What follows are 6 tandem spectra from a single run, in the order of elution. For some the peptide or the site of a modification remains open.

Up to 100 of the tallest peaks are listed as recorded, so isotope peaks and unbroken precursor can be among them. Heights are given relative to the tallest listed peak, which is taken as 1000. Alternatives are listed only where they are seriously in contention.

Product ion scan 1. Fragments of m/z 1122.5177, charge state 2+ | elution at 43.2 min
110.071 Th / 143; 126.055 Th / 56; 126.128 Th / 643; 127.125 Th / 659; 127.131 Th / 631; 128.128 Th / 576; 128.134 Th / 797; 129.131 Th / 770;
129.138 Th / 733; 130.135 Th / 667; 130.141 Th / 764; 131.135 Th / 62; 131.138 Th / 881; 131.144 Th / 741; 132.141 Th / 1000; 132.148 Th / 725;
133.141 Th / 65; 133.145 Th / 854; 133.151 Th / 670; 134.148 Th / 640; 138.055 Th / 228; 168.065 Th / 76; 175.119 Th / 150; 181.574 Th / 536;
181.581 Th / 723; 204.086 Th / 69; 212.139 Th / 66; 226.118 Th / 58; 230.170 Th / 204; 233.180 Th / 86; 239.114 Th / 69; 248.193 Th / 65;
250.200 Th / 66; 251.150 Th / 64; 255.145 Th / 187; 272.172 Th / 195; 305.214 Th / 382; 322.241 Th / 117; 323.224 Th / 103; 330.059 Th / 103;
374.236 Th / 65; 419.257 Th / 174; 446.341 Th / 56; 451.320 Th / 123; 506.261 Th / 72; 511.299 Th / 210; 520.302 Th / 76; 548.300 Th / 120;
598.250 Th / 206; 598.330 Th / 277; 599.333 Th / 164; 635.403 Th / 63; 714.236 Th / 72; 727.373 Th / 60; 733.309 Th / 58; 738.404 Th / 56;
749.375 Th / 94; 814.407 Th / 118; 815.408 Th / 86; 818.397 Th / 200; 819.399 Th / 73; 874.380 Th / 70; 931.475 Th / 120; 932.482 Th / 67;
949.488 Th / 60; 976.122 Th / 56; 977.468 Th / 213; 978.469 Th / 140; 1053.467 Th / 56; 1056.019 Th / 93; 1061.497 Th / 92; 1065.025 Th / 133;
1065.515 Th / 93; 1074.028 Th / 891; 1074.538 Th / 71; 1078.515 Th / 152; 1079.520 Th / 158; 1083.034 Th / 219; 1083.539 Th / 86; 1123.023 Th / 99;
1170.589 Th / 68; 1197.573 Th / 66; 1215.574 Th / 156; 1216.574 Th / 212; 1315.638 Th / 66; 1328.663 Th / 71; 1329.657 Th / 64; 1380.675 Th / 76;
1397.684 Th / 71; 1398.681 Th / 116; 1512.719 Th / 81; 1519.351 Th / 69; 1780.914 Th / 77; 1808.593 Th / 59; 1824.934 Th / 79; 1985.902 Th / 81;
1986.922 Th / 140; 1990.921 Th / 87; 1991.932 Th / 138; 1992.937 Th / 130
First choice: [TMTpro]-NESNS[Phospho]LHTYSESPAAPR
Confidence in the match: 0.98
Other candidates: none
Calculated monoisotopic mass: 2243.0180 Da
Precursor mass error: +1.2 ppm
Bonds covered: 13 of 16
Order not fixed by the main ion series: S3-N4, P13-A15
Peak labels:
  110.071 H immonium
  126.128 reporter ion
  127.125 reporter ion
  127.131 reporter ion
  128.128 reporter ion
  128.134 reporter ion
  129.131 reporter ion
  129.138 reporter ion
  130.135 reporter ion
  130.141 reporter ion
  131.135 reporter ion
  131.138 reporter ion
  131.144 reporter ion
  132.141 reporter ion
  132.148 reporter ion
  133.141 reporter ion
  133.145 reporter ion
  133.151 reporter ion
  134.148 reporter ion
  175.119 y1
  255.145 y2-NH3
  272.172 y2
  305.214 cleaved tag
  419.257 b1
  511.299 y5
  520.302 a2
  548.300 b2
  598.330 y6
  599.333 y6 isotope
  727.373 y7
  749.375 b4
  814.407 y8
  815.408 y8 isotope
  818.397 b5-H3PO4
  819.399 b5-H3PO4 isotope
  931.475 b6-H3PO4
  932.482 b6-H3PO4 isotope
  977.468 y9
  978.469 y9 isotope
  1061.497 y10-NH3
  1078.515 y10
  1079.520 y10 isotope
  1197.573 y11-H2O
  1215.574 y11
  1216.574 y11 isotope
  1328.663 y12
  1329.657 y12 isotope
  1397.684 y13-H3PO4
  1398.681 y13-H3PO4 isotope

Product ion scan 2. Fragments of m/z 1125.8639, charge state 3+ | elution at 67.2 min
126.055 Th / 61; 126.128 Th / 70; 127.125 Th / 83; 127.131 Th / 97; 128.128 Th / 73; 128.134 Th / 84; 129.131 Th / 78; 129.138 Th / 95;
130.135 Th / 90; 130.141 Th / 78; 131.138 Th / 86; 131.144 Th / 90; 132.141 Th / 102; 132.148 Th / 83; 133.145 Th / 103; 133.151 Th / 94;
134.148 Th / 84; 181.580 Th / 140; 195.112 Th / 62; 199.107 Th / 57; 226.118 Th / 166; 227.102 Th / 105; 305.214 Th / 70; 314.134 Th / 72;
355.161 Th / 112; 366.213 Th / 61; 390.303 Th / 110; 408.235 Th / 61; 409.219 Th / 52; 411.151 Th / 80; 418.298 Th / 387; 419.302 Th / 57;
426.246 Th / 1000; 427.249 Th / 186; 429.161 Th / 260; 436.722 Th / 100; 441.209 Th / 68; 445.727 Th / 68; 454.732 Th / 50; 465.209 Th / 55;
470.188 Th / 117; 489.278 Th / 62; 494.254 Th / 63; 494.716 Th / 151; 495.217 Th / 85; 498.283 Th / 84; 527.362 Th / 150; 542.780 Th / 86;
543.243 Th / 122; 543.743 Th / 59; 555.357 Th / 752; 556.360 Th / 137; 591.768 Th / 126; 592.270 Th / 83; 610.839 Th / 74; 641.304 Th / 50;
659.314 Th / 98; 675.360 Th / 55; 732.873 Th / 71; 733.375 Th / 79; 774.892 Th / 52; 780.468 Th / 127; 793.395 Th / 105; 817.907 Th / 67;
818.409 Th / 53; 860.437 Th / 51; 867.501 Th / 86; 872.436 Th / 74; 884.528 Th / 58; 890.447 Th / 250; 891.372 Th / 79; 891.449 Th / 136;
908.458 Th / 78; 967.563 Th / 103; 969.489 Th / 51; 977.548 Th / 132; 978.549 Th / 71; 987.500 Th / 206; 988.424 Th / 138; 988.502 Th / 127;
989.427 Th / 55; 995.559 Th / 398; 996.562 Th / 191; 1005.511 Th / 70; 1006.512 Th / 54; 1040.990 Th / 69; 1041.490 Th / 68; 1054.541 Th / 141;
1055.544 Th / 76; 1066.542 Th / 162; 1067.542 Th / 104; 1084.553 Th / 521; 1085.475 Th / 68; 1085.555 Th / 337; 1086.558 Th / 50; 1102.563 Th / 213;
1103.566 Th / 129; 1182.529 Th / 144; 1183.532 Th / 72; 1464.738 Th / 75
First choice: [TMTpro]-IHPQSQPQEDTSPESDIPPPPNSS[Phospho]PPGR
Confidence in the match: 0.98
Other candidates: none
Calculated monoisotopic mass: 3374.5741 Da
Precursor mass error: -1.2 ppm
Bonds covered: 14 of 27
From protein: Neutrophil cytosol factor 2 (Ncf2, O70145)
Protein's organism: Mus musculus
Order not fixed by the main ion series: P3-Q4, P7-Q8, T11-D16, P21-S24, P25-R28
Peak labels:
  126.128 reporter ion
  127.125 reporter ion
  127.131 reporter ion
  128.128 reporter ion
  128.134 reporter ion
  129.131 reporter ion
  129.138 reporter ion
  130.135 reporter ion
  130.141 reporter ion
  131.138 reporter ion
  131.144 reporter ion
  132.141 reporter ion
  132.148 reporter ion
  133.145 reporter ion
  133.151 reporter ion
  134.148 reporter ion
  195.112 PP internal
  199.107 PE-CO internal
  226.118 PQ internal
  227.102 PE internal
  305.214 cleaved tag
  314.134 SPE internal
  355.161 PQE internal
  390.303 a1
  408.235 y4-H2O
  409.219 y4-NH3
  418.298 b1
  419.302 b1 isotope
  426.246 y4
  427.249 y4 isotope
  429.161 PESD internal
  441.209 PQSQ internal
  445.727 y9-H3PO4²⁺
  470.188 PQED internal
  489.278 b6-H2O²⁺
  494.254 y10-H3PO4²⁺
  494.716 y9²⁺
  495.217 y9²⁺ isotope
  498.283 b6²⁺
  527.362 a2
  542.780 y11-H3PO4²⁺
  543.243 y10²⁺
  543.743 y10²⁺ isotope
  555.357 b2
  556.360 b2 isotope
  591.768 y11²⁺
  592.270 y11²⁺ isotope
  610.839 b8²⁺
  675.360 b9²⁺
  732.873 b10²⁺
  733.375 b10²⁺ isotope
  780.468 b4
  793.395 y8-H3PO4
  817.907 b12-H2O²⁺
  818.409 b12-H2O²⁺ isotope
  867.501 b5
  890.447 y9-H3PO4
  891.372 y8
  891.449 y9-H3PO4 isotope
  967.563 a6
  977.548 b6-H2O
  978.549 b6-H2O isotope
  987.500 y10-H3PO4
  988.424 y9
  988.502 y10-H3PO4 isotope
  989.427 y9 isotope
  995.559 b6
  996.562 b6 isotope
  1040.990 b16²⁺
  1041.490 b16²⁺ isotope
  1084.553 y11-H3PO4
  1085.475 y10
  1085.555 y11-H3PO4 isotope
  1086.558 y11-H3PO4 2nd isotope
  1182.529 y11
  1183.532 y11 isotope
  1464.738 b10

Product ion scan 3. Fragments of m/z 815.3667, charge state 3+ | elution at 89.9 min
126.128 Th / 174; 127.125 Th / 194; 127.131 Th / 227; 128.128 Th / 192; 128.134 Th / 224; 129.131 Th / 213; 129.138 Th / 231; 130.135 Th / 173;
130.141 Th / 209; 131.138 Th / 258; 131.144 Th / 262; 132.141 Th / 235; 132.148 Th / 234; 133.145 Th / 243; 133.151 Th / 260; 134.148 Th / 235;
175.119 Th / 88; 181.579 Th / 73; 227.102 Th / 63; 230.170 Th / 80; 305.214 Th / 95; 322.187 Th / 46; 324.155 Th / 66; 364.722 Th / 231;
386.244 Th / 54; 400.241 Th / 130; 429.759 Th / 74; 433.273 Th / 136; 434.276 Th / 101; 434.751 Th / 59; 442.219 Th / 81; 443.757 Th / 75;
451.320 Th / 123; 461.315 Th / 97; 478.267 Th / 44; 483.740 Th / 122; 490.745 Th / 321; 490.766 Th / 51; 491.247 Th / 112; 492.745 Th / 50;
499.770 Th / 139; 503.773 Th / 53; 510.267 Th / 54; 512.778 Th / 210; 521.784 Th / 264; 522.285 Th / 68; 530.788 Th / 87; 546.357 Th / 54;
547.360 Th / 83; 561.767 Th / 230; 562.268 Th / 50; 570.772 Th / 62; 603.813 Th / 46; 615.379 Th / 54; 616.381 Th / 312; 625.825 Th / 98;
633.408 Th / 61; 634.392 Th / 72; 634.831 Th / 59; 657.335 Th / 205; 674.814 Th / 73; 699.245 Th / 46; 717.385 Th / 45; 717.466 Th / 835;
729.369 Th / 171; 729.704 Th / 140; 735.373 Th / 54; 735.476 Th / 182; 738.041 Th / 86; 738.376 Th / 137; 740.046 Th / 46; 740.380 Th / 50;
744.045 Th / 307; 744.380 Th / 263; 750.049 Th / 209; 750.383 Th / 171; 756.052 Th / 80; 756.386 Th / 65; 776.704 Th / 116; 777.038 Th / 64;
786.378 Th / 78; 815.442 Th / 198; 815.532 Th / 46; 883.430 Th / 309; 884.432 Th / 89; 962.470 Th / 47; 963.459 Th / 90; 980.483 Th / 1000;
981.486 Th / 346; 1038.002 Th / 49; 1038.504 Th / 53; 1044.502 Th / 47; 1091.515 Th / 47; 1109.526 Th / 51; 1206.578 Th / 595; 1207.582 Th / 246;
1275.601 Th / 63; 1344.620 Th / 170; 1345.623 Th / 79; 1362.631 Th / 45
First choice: [TMTpro]-RPTS[Phospho]ASSS[Phospho]PEPPEFSTFR
Confidence in the match: 0.80
Other candidates: [TMTpro]-RPT[Phospho]SASSS[Phospho]PEPPEFSTFR, 0.15
Peak labels (first sequence):
  126.128 reporter ion
  127.125 reporter ion
  127.131 reporter ion
  128.128 reporter ion
  128.134 reporter ion
  129.131 reporter ion
  129.138 reporter ion
  130.135 reporter ion
  130.141 reporter ion
  131.138 reporter ion
  131.144 reporter ion
  132.141 reporter ion
  132.148 reporter ion
  133.145 reporter ion
  133.151 reporter ion
  134.148 reporter ion
  175.119 y1
  305.214 cleaved tag
  322.187 y2
  324.155 PEP internal
  364.722 b4-H3PO4²⁺
  400.241 b5-H3PO4²⁺
  442.219 y7²⁺
  443.757 b6-H3PO4²⁺
  461.315 b1
  483.740 b6-H2O²⁺
  490.745 y8²⁺
  491.247 y8²⁺ isotope
  492.745 b6²⁺
  510.267 y4
  570.772 b8-H3PO4²⁺
  657.335 y5
  786.378 y6
  883.430 y7
  884.432 y7 isotope
  962.470 y8-H2O
  963.459 y8-NH3
  980.483 y8
  981.486 y8 isotope
  1091.515 y9-H2O
  1109.526 y9
  1206.578 y10
  1207.582 y10 isotope
  1275.601 y11-H3PO4
  1362.631 y12-H3PO4

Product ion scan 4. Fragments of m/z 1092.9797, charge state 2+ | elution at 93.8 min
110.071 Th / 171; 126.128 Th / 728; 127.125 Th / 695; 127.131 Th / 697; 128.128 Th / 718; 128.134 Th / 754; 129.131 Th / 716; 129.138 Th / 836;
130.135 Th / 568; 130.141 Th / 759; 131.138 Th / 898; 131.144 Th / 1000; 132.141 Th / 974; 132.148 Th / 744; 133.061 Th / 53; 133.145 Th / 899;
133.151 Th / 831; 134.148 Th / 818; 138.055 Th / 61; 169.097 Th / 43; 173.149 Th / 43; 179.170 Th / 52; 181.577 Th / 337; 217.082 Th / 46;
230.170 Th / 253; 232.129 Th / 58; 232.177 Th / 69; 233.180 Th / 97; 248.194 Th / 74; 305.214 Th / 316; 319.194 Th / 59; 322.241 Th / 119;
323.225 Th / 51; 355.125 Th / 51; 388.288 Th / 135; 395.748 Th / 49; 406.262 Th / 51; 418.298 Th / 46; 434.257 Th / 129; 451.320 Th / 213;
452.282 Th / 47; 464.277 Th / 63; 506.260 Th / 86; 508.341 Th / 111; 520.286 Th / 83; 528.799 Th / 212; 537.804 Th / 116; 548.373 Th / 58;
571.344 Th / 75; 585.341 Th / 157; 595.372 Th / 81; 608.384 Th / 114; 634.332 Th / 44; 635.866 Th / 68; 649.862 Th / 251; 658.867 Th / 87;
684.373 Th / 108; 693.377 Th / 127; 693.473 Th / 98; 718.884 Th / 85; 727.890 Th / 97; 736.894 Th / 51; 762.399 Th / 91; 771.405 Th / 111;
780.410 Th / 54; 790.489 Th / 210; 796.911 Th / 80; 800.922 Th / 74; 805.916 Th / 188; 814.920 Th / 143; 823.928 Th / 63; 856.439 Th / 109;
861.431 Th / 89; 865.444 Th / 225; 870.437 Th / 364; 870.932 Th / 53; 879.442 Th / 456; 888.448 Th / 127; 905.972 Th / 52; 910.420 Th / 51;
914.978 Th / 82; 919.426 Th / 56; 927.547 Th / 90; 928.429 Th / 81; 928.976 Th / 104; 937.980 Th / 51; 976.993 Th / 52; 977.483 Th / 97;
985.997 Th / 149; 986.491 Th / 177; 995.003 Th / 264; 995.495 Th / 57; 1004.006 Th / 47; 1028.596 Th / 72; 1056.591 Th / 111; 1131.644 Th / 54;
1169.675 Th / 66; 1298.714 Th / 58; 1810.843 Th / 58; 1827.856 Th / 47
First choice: [TMTpro]-FRIS[Phospho]HELESSSS[Phospho]EVN
Confidence in the match: 0.90
Other candidates: [TMTpro]-FRIS[Phospho]HELESSS[Phospho]SEVN, 0.05
Calculated monoisotopic mass: 2183.9462 Da
Precursor mass error: -0.6 ppm
Bonds covered: 4 of 14
From protein: Osteopontin (Spp1, P10923)
Protein's organism: Mus musculus
Order not fixed by the main ion series: I3-L7, E8-E13, V14-N15
Peak labels (first sequence):
  110.071 H immonium
  126.128 reporter ion
  127.125 reporter ion
  127.131 reporter ion
  128.128 reporter ion
  128.134 reporter ion
  129.131 reporter ion
  129.138 reporter ion
  130.135 reporter ion
  130.141 reporter ion
  131.138 reporter ion
  131.144 reporter ion
  132.141 reporter ion
  132.148 reporter ion
  133.145 reporter ion
  133.151 reporter ion
  134.148 reporter ion
  232.129 y2
  305.214 cleaved tag
  452.282 b1
  585.341 b7-H3PO4²⁺
  608.384 b2
  634.332 b7²⁺
  649.862 b8-H3PO4²⁺
  693.377 b9-H3PO4²⁺
  693.473 a3
  736.894 b10-H3PO4²⁺
  780.410 b11-H3PO4²⁺
  790.489 b4-H3PO4
  927.547 b5-H3PO4
  928.429 b13-H3PO4²⁺
  1056.591 b6-H3PO4
  1169.675 b7-H3PO4
  1298.714 b8-H3PO4

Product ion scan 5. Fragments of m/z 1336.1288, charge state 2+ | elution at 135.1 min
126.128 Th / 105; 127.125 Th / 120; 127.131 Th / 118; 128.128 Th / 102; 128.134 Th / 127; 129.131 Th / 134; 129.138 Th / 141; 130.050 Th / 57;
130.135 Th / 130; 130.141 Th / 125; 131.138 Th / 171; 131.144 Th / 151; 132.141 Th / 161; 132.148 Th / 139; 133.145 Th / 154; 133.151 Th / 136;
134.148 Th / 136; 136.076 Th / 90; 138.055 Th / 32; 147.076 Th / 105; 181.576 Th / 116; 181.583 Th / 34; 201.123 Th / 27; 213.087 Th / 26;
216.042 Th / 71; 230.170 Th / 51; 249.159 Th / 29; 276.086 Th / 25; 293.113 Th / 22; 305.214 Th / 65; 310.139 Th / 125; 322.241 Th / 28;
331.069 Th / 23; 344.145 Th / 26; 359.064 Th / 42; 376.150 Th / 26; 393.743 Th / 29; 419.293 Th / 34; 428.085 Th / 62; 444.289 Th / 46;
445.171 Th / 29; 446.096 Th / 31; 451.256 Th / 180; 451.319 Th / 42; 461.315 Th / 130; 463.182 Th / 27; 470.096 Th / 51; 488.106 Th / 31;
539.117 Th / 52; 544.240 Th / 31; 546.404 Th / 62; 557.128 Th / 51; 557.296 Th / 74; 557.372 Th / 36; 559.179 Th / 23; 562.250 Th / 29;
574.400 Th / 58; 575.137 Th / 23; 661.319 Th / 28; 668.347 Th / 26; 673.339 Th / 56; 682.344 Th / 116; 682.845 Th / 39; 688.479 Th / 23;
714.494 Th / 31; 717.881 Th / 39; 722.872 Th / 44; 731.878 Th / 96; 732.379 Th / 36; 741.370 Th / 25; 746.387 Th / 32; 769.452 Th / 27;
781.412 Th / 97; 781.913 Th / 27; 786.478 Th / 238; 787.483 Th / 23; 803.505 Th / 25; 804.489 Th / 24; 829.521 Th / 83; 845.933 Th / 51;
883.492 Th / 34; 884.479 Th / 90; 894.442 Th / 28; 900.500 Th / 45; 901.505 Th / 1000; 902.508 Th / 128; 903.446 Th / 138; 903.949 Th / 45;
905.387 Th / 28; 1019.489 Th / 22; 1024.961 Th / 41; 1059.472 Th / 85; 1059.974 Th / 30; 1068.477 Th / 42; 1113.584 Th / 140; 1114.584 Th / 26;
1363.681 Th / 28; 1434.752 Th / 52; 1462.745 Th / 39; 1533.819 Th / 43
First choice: [TMTpro]-RIPDDPDYSVVEDY[Phospho]SLLYQ
Confidence in the match: 0.80
Other candidates: [TMTpro]-RIPDDPDYSVVEDYS[Phospho]LLYQ, 0.20
From protein: Proline-serine-threonine phosphatase-interacting protein 2 (Pstpip2, Q99M15)
Protein's organism: Mus musculus
Peak labels (first sequence):
  126.128 reporter ion
  127.125 reporter ion
  127.131 reporter ion
  128.128 reporter ion
  128.134 reporter ion
  129.131 reporter ion
  129.138 reporter ion
  130.135 reporter ion
  130.141 reporter ion
  131.138 reporter ion
  131.144 reporter ion
  132.141 reporter ion
  132.148 reporter ion
  133.145 reporter ion
  133.151 reporter ion
  134.148 reporter ion
  136.076 Y immonium
  147.076 y1
  201.123 SL internal
  213.087 PD internal
  216.042 Y(ph) immonium
  293.113 y2-NH3
  305.214 cleaved tag
  310.139 y2
  331.069 Y[Phospho]S internal
  344.145 VED internal
  359.064 DY[Phospho] internal
  376.150 PDY internal
  428.085 DY[Phospho]S-H2O internal
  446.096 DY[Phospho]S internal
  461.315 b1
  463.182 PDYS internal
  470.096 EDY[Phospho]-H2O internal
  488.106 EDY[Phospho] internal
  546.404 a2
  557.372 b2-NH3
  559.179 DY[Phospho]SL internal
  562.250 PDYSV internal
  574.400 b2
  575.137 EDY[Phospho]S internal
  661.319 PDYSVV internal
  673.339 b9-H2O²⁺
  682.344 b9²⁺
  682.845 b9²⁺ isotope
  722.872 b10-H2O²⁺
  731.878 b10²⁺
  732.379 b10²⁺ isotope
  769.452 b4-NH3
  781.412 b11²⁺
  781.913 b11²⁺ isotope
  786.478 b4
  787.483 b4 isotope
  845.933 b12²⁺
  883.492 b5-H2O
  884.479 b5-NH3
  894.442 b13-H2O²⁺
  901.505 b5
  902.508 b5 isotope
  903.446 b13²⁺
  903.949 b13²⁺ isotope
  1024.961 b14²⁺
  1059.472 b15-H2O²⁺
  1059.974 b15-H2O²⁺ isotope
  1068.477 b15²⁺
  1113.584 b7
  1114.584 b7 isotope
  1363.681 b9
  1434.752 a10
  1462.745 b10

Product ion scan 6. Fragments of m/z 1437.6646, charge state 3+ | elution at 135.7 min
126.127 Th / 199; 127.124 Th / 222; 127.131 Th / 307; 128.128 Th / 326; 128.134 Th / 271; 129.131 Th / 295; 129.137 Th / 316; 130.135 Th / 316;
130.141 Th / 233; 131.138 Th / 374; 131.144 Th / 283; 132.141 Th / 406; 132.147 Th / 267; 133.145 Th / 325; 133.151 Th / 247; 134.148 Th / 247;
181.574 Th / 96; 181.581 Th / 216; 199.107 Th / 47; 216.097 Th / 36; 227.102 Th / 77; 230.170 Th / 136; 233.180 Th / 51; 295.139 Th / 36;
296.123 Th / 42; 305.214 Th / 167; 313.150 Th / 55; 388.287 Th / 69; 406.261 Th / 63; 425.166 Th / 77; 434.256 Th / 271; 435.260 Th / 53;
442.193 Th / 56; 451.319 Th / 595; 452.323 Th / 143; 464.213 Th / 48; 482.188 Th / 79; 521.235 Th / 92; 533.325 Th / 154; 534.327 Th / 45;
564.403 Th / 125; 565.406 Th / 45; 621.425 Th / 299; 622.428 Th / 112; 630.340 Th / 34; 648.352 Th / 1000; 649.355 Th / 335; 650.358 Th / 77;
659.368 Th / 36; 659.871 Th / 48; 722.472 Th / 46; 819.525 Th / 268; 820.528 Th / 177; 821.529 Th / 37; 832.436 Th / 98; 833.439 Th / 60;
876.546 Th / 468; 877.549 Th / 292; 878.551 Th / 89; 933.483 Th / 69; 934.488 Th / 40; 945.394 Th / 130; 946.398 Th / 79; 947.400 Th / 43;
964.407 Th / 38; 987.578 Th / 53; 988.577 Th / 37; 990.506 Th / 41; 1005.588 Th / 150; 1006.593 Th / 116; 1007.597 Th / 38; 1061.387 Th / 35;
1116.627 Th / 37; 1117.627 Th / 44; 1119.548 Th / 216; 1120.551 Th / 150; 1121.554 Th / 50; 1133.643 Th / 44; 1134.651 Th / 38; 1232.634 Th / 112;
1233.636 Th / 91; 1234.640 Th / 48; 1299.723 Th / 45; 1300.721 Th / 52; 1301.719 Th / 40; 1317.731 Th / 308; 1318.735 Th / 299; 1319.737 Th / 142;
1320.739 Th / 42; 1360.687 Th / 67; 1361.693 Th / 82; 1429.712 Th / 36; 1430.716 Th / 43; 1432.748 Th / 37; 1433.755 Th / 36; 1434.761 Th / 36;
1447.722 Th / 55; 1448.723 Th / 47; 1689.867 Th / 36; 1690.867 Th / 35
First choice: [TMTpro]-EVDPSTGELQSLQM[Oxidation]PES[Phospho]EGPS[Phospho]SLDPSQEGPTGLK[TMTpro]
Confidence in the match: 0.30
Other candidates: [TMTpro]-EVDPSTGELQSLQM[Oxidation]PES[Phospho]EGPSS[Phospho]LDPSQEGPTGLK[TMTpro], 0.30; [TMTpro]-EVDPSTGELQSLQM[Oxidation]PESEGPS[Phospho]S[Phospho]LDPSQEGPTGLK[TMTpro], 0.30
From protein: Sequestosome-1 (Sqstm1, Q64337)
Protein's organism: Mus musculus
Peak labels (first sequence):
  126.127 reporter ion
  127.124 reporter ion
  127.131 reporter ion
  128.128 reporter ion
  128.134 reporter ion
  129.131 reporter ion
  129.137 reporter ion
  130.135 reporter ion
  130.141 reporter ion
  131.138 reporter ion
  131.144 reporter ion
  132.141 reporter ion
  132.147 reporter ion
  133.145 reporter ion
  133.151 reporter ion
  134.148 reporter ion
  199.107 PT internal
  216.097 QS internal
  227.102 PE internal
  295.139 PSQ-H2O internal
  305.214 cleaved tag
  313.150 PSQ internal
  406.261 a1
  434.256 b1
  435.260 b1 isotope
  442.193 PSQE internal
  451.319 y1
  452.323 y1 isotope
  533.325 b2
  534.327 b2 isotope
  564.403 y2
  565.406 y2 isotope
  621.425 y3
  622.428 y3 isotope
  630.340 b3-H2O
  648.352 b3
  649.355 b3 isotope
  650.358 b3 2nd isotope
  659.368 y10²⁺
  659.871 y10²⁺ isotope
  722.472 y4
  819.525 y5
  820.528 y5 isotope
  821.529 y5 2nd isotope
  832.436 b5
  833.439 b5 isotope
  876.546 y6
  877.549 y6 isotope
  878.551 y6 2nd isotope
  933.483 b6
  934.488 b6 isotope
  987.578 y7-H2O
  988.577 y7-H2O isotope
  990.506 b7
  1005.588 y7
  1006.593 y7 isotope
  1007.597 y7 2nd isotope
  1116.627 y8-NH3
  1117.627 y8-NH3 isotope
  1119.548 b8
  1120.551 b8 isotope
  1121.554 b8 2nd isotope
  1133.643 y8
  1134.651 y8 isotope
  1232.634 b9
  1233.636 b9 isotope
  1234.640 b9 2nd isotope
  1299.723 y10-H2O
  1300.721 y10-H2O isotope
  1301.719 y10-H2O 2nd isotope
  1317.731 y10
  1318.735 y10 isotope
  1319.737 y10 2nd isotope
  1320.739 y10 3rd isotope
  1360.687 b10
  1361.693 b10 isotope
  1429.712 b11-H2O
  1430.716 b11-H2O isotope
  1432.748 y11
  1433.755 y11 isotope
  1434.761 y11 2nd isotope
  1447.722 b11
  1448.723 b11 isotope

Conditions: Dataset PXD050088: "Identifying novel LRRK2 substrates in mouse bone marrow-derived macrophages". The biological material was derived from Mus musculus. The study asks how the Parkinson's disease-linked LRRK2 G2019S variant, and a kinase-dead D1994A mutant, change LRRK2 substrate phosphorylation in mouse bone marrow-derived macrophages after lysosomal damage. Wild-type and mutant macrophages, untreated or treated with LLOMe, were compared by TMTpro 16-plex proteomics and phosphoproteomics with four replicates per condition. Digestion was done with trypsin. Measured on Orbitrap Eclipse (HCD).